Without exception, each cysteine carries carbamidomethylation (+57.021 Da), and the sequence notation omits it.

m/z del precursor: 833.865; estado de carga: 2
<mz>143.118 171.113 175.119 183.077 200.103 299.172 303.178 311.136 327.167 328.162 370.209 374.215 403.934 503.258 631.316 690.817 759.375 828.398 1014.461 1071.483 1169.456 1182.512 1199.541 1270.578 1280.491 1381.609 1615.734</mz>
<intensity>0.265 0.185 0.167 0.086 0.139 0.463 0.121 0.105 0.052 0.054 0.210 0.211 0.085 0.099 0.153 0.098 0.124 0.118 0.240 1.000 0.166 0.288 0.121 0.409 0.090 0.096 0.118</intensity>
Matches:
1. AVQAQGGES(+79.97)QQEAQR, probability 0.99
Mods: phosphorylation on S9
Theoretical neutral mass: 1665.7108 Da
Protein match: Nuclear mitotic apparatus protein 1 (NUMA1, Q14980)
Taxon: Homo sapiens
Neutral mass: 1665.715 Da
Marked peaks: 1071.483 y10-H3PO4, 299.172 b3, 1270.578 y12-H3PO4, 143.118 a2, 1014.461 y9-H3PO4, 374.215 y3, 370.209 b4, 171.113 b2, 175.119 y1, 1169.456 y10, 631.316 y5, 200.103 QA internal, 759.375 y6, 1199.541 y11-H3PO4, 303.178 y2, 828.398 y7-H3PO4, 503.258 y4, 1280.491 y11-NH3, 328.162 QAQ internal

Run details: Taxon: Homo sapiens. Recorded for this sample: strain: U2OS; material: cells; genotype: stable HA-RelA expression; treatment: etoposide; dose: 50 µM; time: 30 min; medium: DMEM with 10% FBS; extract: anti-HA RelA immunoprecipitation, TiO2 phosphopeptide enrichment. Enzymatic digestion was performed using trypsin. Acquisition: HCD on Q Exactive HF.